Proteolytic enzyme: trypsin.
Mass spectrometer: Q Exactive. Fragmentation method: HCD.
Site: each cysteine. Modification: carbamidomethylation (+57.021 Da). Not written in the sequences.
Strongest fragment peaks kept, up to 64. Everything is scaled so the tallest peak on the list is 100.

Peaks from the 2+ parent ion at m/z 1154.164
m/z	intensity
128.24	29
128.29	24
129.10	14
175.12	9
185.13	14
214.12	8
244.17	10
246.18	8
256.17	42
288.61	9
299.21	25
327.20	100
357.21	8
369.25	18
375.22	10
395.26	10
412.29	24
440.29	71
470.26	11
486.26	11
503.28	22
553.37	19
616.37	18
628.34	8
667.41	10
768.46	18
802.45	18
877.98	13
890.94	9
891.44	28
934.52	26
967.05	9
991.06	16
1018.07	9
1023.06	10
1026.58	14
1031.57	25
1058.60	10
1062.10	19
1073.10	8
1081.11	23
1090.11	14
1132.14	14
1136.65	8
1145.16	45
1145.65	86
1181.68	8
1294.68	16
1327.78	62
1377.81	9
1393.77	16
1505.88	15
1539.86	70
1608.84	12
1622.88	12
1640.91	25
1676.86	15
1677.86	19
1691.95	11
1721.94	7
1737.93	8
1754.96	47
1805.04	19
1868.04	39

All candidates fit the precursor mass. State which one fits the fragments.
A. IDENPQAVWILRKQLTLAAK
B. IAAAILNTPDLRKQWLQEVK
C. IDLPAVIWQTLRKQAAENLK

Answer: B
Compare the matched b and y ions: 3 for A, 30 for B and 3 for C.

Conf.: near certain
Fragment assignments:
- 327.20: b4
- 1145.65: prec-NH3^2+
- 440.29: b5
- 1539.86: y12
- 1327.78: y10
- 1754.96: y14
- 1145.16: prec-H2O^2+
- 256.17: b3
- 1868.04: y15
- 934.52: y15^2+
- 1640.91: y13
- 1031.57: b18^2+
- 299.21: a4
- 412.29: a5
- 1081.11: b19^2+
- 503.28: y4
- 1062.10: y18^2+
- 553.37: b6
- 1805.04: b16
- 616.37: y5
- 768.46: b8
- 802.45: y6
- 369.25: internal-AAIL
- 991.06: y16^2+
- 1505.88: b14
- 185.13: b2
- 1026.58: y17^2+
- 129.10: y1-H2O
- 877.98: y14^2+
- 486.26: y4-NH3
- 470.26: internal-LQEV
- 1691.95: b15
- 375.22: y3
- 1023.06: b18-NH3^2+
- 667.41: b7
- 1058.60: y8
- 1377.81: b13
- 967.05: b17^2+
- 1018.07: y17-NH3^2+
- 214.12: internal-AAA
- 246.18: y2
- 357.21: y3-H2O
- 1737.93: y14-NH3